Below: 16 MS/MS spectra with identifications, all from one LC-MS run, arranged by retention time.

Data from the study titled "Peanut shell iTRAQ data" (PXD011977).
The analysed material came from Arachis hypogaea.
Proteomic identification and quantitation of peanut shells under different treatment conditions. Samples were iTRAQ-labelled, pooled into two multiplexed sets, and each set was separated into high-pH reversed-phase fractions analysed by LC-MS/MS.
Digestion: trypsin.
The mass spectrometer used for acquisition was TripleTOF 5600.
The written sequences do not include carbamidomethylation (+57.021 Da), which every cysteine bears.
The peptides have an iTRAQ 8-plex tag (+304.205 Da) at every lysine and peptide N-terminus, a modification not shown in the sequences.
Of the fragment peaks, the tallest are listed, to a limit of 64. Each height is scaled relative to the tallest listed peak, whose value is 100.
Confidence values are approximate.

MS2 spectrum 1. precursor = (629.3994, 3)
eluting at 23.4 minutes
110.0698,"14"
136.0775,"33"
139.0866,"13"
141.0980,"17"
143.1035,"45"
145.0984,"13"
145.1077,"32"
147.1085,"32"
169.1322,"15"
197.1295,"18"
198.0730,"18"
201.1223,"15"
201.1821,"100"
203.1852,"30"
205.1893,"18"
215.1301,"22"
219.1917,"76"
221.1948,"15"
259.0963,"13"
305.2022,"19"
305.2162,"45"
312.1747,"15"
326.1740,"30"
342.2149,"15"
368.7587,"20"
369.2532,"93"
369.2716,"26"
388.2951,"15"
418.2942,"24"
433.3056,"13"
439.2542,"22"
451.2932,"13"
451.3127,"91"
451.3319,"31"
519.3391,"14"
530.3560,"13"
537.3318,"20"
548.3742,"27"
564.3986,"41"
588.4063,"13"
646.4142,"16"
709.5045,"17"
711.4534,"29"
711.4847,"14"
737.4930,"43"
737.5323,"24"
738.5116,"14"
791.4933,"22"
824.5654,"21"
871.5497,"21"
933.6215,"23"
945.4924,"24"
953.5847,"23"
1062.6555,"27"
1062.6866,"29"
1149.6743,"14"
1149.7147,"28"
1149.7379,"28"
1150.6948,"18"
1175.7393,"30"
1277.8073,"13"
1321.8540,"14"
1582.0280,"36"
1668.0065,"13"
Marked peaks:
451.31  y1 +K
564.40  y2 +L
711.48  y3 +F
824.57  y4 +L
953.58  y5 +E
1149.71  y7 +PV
737.49  b1 +K
369.25  b1²⁺
933.62  b3 +PV
1062.69  b4 +E
1175.74  b5 +L
433.31  y1-H2O
709.50  a1
439.25  internal PVEL
Rank 1: KPVELFLK (confidence 99%)
Calculated mass: 1885.2169 Da
Precursor error: -21.5 ppm
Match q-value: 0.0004

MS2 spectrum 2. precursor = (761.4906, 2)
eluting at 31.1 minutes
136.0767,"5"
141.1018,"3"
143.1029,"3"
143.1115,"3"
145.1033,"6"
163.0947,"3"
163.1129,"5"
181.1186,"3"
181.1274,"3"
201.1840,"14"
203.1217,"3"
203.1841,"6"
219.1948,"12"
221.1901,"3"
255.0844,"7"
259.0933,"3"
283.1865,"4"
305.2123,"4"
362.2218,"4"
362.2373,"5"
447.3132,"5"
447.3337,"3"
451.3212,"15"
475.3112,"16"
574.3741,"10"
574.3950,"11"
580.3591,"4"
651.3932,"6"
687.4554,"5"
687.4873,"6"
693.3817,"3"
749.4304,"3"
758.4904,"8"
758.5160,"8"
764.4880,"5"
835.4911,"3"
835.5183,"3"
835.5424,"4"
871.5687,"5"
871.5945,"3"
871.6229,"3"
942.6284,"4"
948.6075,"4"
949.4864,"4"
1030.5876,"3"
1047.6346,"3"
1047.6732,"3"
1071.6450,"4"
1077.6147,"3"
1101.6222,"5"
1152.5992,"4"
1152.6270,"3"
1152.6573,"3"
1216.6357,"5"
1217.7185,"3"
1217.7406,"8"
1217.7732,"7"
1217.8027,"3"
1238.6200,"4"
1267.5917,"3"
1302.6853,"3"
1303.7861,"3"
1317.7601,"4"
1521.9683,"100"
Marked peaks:
451.32  y1 +K
580.36  y2 +E
651.39  y3 +A
764.49  y4 +L
835.52  y5 +A
948.61  y6 +L
1047.67  y7 +V
362.24  b1 +G
475.31  b2 +L
574.40  b3 +V
758.52  b5 +LA
871.59  b6 +L
942.63  b7 +A
305.21  whole tag
Rank 1: GLVLALAEK (confidence 99%)
Calculated mass: 1520.9751 Da
Precursor error: -5.6 ppm
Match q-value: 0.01

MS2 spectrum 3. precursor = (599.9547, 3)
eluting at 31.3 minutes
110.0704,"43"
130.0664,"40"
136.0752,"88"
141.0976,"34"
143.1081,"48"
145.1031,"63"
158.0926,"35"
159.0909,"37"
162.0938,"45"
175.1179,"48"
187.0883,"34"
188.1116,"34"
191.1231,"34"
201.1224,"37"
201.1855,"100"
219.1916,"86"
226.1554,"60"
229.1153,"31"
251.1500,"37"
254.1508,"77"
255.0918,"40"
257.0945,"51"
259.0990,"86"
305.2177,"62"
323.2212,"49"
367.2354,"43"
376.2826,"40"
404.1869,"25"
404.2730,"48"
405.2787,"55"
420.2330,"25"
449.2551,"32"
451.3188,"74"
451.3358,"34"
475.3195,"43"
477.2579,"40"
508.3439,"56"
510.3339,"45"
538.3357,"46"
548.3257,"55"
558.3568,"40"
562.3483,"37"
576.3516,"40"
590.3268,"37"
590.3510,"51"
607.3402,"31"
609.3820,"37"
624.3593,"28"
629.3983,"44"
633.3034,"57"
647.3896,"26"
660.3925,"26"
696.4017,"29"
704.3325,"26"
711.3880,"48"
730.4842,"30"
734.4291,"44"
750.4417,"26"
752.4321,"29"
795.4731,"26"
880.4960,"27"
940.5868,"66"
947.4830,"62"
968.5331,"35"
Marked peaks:
175.12  y1 +R
404.19  y4 +GGD
633.30  y6 +TQ
704.33  y7 +A
420.23  b1 +D
477.26  b2 +G
590.35  b3 +I
947.48  b6 +LED
158.09  y1-NH3
449.26  a2
562.35  a3
Rank 1: DGILEDFATQGGDR (confidence 90%)
Calculated mass: 1796.8848 Da
Precursor error: -23.6 ppm
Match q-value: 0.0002

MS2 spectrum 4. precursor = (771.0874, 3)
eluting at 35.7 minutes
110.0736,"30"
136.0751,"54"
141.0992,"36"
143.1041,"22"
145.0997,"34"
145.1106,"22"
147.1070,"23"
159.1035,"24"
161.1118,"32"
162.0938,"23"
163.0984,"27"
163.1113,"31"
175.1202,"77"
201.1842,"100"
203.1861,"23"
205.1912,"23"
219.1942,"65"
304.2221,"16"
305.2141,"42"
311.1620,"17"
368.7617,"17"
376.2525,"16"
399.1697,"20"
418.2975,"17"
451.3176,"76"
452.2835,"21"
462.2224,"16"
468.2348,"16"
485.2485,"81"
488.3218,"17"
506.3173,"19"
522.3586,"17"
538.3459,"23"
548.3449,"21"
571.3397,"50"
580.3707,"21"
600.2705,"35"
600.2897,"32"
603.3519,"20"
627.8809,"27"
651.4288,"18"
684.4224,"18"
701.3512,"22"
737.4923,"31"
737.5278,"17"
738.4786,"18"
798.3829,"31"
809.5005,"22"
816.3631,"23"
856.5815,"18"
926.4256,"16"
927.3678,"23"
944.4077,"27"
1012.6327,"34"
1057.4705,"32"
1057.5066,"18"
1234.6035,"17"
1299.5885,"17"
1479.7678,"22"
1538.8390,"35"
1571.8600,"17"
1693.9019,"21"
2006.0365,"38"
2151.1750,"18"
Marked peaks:
175.12  y1 +R
485.25  y3 +FY
600.27  y4 +D
816.36  y6 +TD
944.41  y7 +Q
1057.51  y8 +L
1299.59  y10 +EL
1012.63  b3 +KFQ
571.34  b4²⁺ +E
627.88  b5²⁺ +L
684.42  b6²⁺ +L
927.37  y7-NH3
856.58  a2
136.08  immonium Y
Rank 1: KFQELLQTDDFYR (confidence 99%)
Calculated mass: 2310.2470 Da
Precursor error: -2.8 ppm
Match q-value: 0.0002

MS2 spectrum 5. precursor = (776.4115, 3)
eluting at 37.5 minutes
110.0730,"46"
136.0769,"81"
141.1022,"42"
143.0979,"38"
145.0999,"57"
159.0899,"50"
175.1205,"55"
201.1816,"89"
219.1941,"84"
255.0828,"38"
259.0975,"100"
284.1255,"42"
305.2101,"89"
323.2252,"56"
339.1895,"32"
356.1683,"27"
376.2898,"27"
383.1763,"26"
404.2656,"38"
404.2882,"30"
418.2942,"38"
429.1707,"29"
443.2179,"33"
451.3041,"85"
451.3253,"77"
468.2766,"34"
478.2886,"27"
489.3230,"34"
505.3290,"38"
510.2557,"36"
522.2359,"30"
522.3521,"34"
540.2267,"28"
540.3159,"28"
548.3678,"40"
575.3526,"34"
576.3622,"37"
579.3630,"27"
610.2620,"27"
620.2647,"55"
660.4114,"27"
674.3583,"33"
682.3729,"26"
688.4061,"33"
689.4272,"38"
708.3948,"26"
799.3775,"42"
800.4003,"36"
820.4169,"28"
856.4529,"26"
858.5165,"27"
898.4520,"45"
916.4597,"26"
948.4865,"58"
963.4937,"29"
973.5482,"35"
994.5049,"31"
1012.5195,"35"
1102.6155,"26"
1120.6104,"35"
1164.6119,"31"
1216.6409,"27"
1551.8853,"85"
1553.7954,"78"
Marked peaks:
175.12  y1 +R
799.38  y7
898.45  y8 +V
404.29  b1 +V
575.35  b3 +GN
973.55  b7
1102.62  b8 +E
1216.64  b9 +N
994.50  y9-H2O
376.29  a1
Rank 1: VGNILGDENVNVSFM(ox)SVGR (confidence 90%)
Calculated mass: 2326.1894 Da
Precursor error: +10.0 ppm
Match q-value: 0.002

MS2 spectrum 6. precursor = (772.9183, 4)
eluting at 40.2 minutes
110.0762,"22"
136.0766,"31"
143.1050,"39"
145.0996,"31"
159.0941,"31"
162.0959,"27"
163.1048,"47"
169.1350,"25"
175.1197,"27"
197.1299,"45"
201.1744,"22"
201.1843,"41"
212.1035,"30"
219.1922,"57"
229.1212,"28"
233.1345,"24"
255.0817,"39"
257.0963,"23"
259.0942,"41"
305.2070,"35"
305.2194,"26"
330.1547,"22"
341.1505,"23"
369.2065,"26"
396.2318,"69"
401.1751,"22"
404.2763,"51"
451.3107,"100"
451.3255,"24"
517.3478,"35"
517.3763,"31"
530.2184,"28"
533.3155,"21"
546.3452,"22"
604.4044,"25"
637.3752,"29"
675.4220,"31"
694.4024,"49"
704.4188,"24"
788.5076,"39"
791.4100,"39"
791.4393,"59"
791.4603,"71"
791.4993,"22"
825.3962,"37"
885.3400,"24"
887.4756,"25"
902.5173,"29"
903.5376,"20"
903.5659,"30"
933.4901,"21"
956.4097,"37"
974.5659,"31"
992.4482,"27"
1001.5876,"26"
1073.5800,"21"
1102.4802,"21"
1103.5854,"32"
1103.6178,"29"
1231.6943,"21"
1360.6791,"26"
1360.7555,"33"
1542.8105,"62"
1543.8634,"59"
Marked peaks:
451.33  y1 +K
637.38  y3 +GE
694.40  y4 +G
791.46  y5 +P
396.23  y5²⁺
404.28  b1 +V
604.40  b3 +IS
675.42  b4 +A
788.51  b5 +I
903.54  b6 +D
974.57  b7 +A
1103.62  b8 +E
1231.69  b9 +Q
212.10  internal PGG
Rank 1: VISAIDAEQEPVVLGDDEIPGGEK (confidence 99%)
Calculated mass: 3087.6437 Da
Precursor error: +0.1 ppm
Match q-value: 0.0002

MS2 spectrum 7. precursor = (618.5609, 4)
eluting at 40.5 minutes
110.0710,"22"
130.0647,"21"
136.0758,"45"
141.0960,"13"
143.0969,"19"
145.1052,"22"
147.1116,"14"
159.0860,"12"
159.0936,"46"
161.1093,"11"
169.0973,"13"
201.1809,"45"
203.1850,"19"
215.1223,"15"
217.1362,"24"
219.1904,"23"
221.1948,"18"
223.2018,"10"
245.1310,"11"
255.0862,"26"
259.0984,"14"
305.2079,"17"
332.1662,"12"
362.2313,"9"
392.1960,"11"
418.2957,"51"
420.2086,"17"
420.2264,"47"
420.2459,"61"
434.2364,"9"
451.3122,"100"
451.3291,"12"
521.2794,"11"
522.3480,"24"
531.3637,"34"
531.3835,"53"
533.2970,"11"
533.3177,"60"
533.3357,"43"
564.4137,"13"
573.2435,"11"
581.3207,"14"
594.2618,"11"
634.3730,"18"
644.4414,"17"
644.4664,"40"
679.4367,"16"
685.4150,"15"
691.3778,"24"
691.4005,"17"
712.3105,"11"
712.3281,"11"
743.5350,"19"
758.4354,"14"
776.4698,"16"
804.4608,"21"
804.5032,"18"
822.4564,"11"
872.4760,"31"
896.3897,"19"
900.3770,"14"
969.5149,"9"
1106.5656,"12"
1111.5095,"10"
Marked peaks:
451.31  y1 +K
522.35  y2 +A
685.42  y3 +Y
420.25  b1 +D
533.32  b2 +L
758.44  b5 +PAG
872.48  b6 +N
1106.57  b8 +FS
392.20  internal PFF
136.08  immonium Y
305.21  whole tag
Rank 1: DLPAGNFSPFFSDSYAK (confidence 99%)
Calculated mass: 2470.2630 Da
Precursor error: -19.6 ppm
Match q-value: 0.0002

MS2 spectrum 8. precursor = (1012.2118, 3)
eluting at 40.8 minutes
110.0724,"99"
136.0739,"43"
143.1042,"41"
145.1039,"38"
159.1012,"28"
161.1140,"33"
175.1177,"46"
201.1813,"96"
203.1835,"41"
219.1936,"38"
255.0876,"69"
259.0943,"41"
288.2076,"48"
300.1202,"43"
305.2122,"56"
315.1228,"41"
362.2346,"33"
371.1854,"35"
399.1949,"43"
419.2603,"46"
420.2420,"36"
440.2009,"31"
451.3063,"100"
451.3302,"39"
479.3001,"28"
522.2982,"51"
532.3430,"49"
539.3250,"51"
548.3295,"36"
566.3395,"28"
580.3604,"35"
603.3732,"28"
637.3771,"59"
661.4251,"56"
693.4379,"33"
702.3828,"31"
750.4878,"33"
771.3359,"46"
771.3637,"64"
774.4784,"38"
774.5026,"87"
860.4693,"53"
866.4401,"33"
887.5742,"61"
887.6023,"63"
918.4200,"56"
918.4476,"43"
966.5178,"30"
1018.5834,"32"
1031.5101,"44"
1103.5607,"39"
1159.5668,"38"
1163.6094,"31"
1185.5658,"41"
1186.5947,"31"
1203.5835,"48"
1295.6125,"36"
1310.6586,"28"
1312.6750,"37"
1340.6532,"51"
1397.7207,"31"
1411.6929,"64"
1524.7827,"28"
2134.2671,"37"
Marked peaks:
580.36  y2 +EK
693.44  y3 +I
1310.66  y9
1397.72  y10 +S
362.23  b1 +G
771.36  b4 +MYD
918.42  b5 +F
1031.51  b6 +L
1203.58  b8 +AT
1340.65  b9 +H
1411.69  b10 +A
1524.78  b11 +I
110.07  immonium H
136.07  immonium Y
305.21  whole tag
Rank 1: GMYDFLATHAIISDQTASDIEK (confidence 99%)
Calculated mass: 3033.5579 Da
Precursor error: +18.3 ppm
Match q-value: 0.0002

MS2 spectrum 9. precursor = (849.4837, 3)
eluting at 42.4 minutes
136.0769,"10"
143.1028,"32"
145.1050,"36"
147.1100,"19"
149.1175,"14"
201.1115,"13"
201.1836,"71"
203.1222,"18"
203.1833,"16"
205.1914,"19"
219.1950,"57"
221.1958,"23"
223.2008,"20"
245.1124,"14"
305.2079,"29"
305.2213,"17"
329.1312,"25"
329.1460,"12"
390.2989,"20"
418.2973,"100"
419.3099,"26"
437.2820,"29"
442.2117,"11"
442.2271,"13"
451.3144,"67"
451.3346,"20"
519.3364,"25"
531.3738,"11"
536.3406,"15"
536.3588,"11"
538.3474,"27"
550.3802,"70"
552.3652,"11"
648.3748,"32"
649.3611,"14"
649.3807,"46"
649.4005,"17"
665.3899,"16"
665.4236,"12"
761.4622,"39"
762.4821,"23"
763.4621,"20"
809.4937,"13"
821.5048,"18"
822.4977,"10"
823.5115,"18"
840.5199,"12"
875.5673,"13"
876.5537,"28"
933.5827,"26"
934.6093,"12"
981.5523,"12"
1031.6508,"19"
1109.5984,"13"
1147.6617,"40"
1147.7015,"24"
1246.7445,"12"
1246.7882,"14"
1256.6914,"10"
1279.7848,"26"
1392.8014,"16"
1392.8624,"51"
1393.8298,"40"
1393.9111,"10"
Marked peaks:
451.31  y1 +K
552.37  y2 +T
418.30  b1 +L
531.37  b2 +I
1147.70  b7
981.55  y7-H2O
390.30  a1
Rank 1: LIFQVIENNDGATSTSTK (confidence 90%)
Calculated mass: 2545.3849 Da
Precursor error: +17.4 ppm
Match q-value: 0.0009

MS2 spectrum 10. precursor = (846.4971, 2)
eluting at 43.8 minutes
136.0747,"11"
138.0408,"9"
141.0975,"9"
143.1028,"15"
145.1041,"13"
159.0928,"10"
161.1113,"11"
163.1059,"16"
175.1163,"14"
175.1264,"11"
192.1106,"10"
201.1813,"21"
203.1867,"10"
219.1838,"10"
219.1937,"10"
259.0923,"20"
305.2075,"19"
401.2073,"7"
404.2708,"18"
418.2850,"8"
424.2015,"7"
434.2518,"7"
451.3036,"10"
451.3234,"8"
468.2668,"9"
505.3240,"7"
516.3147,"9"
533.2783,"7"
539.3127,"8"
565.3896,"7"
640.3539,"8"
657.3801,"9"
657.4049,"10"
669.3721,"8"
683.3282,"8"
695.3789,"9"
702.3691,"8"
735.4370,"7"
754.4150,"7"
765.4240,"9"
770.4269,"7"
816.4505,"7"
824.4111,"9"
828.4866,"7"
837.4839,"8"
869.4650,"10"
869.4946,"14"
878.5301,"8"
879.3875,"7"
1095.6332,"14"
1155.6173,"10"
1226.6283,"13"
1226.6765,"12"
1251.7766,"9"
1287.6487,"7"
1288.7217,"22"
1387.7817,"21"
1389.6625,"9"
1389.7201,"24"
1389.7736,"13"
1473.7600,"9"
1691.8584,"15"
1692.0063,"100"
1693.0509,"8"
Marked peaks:
175.12  y1 +R
516.31  y4 +LID
702.37  y6 +GE
1288.72  y12
404.27  b1 +V
505.32  b2 +T
837.48  parent-H2O²⁺
305.21  whole tag
Rank 1: VTSTALLGELIDR (confidence 90%)
Calculated mass: 1690.9772 Da
Precursor error: +1.4 ppm
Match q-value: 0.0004

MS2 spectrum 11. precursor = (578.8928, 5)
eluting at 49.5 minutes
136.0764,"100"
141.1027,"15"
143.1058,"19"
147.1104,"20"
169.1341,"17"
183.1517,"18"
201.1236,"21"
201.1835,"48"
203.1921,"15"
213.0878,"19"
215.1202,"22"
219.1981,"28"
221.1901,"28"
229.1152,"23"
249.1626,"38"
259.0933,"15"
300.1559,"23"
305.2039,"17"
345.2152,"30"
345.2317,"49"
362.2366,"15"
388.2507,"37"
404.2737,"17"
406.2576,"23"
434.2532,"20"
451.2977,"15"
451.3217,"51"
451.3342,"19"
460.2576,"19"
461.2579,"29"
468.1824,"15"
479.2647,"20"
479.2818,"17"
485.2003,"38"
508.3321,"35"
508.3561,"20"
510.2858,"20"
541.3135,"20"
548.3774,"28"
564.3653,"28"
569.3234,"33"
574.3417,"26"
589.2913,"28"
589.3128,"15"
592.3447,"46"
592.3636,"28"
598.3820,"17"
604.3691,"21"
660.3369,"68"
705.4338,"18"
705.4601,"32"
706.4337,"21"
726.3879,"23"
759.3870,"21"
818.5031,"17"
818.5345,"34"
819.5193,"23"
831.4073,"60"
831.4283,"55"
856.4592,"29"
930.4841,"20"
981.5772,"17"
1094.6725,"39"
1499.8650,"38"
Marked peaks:
451.32  y1 +K
508.33  y2 +G
406.26  b1 +T
569.32  b2 +Y
831.43  b4 +FD
930.48  b5 +V
136.08  immonium Y
Rank 1: TYFDVPDGTNPIALDLQSMGK (confidence 90%)
Calculated mass: 2889.5044 Da
Precursor error: -26.5 ppm
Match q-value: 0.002

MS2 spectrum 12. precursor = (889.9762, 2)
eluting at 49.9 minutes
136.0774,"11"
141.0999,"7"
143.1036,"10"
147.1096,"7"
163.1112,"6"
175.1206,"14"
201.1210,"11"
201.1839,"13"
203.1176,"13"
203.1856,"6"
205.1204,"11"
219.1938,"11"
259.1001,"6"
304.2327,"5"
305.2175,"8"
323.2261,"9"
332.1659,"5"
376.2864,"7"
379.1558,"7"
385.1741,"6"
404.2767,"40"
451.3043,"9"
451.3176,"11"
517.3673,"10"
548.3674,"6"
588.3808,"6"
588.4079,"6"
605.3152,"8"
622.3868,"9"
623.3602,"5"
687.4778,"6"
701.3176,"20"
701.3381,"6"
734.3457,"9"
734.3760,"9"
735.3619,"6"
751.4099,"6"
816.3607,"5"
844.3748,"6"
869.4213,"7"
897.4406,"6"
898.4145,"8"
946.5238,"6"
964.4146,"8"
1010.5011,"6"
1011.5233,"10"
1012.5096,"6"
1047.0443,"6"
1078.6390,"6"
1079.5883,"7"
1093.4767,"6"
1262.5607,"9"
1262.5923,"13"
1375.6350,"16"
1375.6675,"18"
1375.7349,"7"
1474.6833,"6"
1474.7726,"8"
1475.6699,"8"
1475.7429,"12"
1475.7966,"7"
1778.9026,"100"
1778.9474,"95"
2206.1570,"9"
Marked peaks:
175.12  y1 +R
701.34  y5
816.36  y6 +D
1262.59  y10
1375.67  y11 +I
517.37  b2 +VI
588.41  b3 +A
687.48  b4 +V
376.29  a1
1778.95  parent
136.08  immonium Y
305.22  whole tag
Rank 1: VIAVEFDTFYDR (confidence 99%)
Calculated mass: 1777.9194 Da
Precursor error: +10.4 ppm
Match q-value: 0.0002

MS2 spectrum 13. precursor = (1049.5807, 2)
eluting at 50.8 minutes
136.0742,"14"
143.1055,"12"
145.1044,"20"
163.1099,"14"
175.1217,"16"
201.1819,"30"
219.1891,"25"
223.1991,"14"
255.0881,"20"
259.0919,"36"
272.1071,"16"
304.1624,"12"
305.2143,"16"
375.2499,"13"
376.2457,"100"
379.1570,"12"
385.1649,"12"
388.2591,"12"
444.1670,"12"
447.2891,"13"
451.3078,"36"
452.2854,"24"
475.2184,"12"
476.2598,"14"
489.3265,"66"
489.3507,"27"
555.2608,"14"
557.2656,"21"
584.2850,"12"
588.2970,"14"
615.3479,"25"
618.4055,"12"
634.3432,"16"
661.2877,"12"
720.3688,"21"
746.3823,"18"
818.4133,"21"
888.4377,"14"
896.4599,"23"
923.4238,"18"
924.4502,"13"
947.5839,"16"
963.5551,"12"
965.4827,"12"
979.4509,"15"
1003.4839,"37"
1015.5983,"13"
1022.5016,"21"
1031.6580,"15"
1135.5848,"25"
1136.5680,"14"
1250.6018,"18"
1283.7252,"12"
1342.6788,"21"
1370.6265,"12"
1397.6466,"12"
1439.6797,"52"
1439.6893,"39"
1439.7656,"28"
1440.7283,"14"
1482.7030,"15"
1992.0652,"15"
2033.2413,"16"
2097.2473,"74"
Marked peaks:
175.12  y1 +R
923.42  y8
1022.50  y9 +V
1135.58  y10 +I
1250.60  y11 +D
376.25  b1 +A
489.33  b2 +L
963.56  b6
475.22  internal PYVD
136.07  immonium Y
305.21  whole tag
Rank 1: ALPYVDIVFGNETEAR (confidence 90%)
Calculated mass: 2097.1049 Da
Precursor error: +20.0 ppm
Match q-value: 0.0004

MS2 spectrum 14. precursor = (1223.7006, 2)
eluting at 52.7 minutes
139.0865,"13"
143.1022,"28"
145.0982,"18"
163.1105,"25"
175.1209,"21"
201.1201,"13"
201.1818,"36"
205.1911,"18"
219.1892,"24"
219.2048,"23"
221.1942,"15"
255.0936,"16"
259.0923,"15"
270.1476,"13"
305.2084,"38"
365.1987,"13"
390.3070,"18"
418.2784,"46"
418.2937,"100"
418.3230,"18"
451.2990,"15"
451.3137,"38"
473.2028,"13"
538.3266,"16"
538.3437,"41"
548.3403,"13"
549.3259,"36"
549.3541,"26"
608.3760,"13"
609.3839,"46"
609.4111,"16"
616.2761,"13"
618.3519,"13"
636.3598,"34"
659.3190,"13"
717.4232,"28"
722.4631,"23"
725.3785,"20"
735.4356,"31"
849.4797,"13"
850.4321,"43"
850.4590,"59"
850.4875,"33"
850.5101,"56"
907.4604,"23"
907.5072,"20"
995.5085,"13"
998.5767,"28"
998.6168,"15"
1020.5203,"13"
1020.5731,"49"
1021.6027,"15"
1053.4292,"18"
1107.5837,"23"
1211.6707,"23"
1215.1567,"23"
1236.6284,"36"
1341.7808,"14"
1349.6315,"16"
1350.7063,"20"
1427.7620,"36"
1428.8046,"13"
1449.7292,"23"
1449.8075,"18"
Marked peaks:
451.31  y1 +K
538.34  y2 +S
609.38  y3 +A
722.46  y4 +I
998.58  y6 +FE
1211.67  y8 +NV
1427.76  y10 +SE
418.29  b1 +I
549.33  b2 +M
636.36  b3 +S
735.44  b4 +V
849.48  b5 +N
618.35  b3-H2O
717.42  b4-H2O
390.31  a1
608.38  a3
1215.16  parent-NH3²⁺
305.21  whole tag
Rank 1: IMSVNGLSENVFEIASK (confidence 99%)
Calculated mass: 2445.3399 Da
Precursor error: +19.1 ppm
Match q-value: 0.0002

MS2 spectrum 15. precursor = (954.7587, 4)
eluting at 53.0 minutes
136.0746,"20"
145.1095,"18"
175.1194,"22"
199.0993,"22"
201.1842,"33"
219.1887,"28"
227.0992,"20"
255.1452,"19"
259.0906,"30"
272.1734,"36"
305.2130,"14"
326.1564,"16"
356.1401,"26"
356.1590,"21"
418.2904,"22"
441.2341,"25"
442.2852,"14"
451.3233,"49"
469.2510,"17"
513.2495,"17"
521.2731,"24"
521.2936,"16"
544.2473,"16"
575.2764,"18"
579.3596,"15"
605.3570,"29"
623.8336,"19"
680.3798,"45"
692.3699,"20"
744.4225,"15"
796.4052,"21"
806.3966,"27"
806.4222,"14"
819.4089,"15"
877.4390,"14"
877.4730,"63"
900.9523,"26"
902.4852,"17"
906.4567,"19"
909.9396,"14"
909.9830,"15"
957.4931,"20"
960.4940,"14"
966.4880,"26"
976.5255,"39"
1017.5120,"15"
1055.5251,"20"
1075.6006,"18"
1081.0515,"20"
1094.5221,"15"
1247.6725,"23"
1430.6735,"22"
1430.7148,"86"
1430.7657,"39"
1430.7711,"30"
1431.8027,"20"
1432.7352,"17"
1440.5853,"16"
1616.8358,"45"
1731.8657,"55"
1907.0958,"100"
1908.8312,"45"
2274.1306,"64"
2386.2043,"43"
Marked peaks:
175.12  y1 +R
272.17  y2 +P
442.29  y4 +GL
692.37  y6 +SY
806.42  y7 +N
877.44  y8 +A
976.53  y9 +V
1075.60  y10 +V
1430.71  y13 +PEE
521.29  b2 +TD
623.83  b9²⁺
680.38  b10²⁺ +L
1430.77  b11 +A
744.42  b12²⁺ +G
1616.84  b13 +E
2386.20  b20
255.15  y2-NH3
900.95  b15-NH3²⁺
957.49  b16-NH3²⁺
136.07  immonium Y
305.21  whole tag
Rank 1: TDSRPSIANLAGENSIIDNLPEEVVANSYGLPR (confidence 90%)
Calculated mass: 3814.9644 Da
Precursor error: +10.8 ppm
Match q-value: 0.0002

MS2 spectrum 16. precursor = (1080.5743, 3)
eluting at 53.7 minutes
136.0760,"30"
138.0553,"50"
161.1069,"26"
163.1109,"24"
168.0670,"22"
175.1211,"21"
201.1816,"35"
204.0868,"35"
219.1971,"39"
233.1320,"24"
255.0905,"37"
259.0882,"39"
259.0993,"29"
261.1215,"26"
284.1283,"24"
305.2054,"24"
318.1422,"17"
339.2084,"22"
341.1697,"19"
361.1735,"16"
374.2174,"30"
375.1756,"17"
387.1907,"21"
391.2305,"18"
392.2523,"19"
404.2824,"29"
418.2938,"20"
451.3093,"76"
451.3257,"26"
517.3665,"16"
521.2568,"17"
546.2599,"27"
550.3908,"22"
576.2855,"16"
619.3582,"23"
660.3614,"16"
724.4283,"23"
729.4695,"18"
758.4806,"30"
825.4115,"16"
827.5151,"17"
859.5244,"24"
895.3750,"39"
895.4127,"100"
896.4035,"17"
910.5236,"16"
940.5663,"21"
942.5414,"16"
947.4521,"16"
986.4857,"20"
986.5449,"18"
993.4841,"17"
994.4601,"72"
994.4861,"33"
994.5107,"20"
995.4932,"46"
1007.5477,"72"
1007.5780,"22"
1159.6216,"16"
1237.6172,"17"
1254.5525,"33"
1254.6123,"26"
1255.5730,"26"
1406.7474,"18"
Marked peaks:
451.33  y1 +K
550.39  y2 +V
910.52  y6
1007.58  y7 +P
392.25  b1 +S
895.41  b5
994.49  b6 +V
1254.61  b8 +PY
660.36  y10-NH3²⁺
136.08  immonium Y
Rank 1: SWSDDVPYLFGAGFGVTEPADSSVK (confidence 90%)
Calculated mass: 3238.6284 Da
Precursor error: +22.4 ppm
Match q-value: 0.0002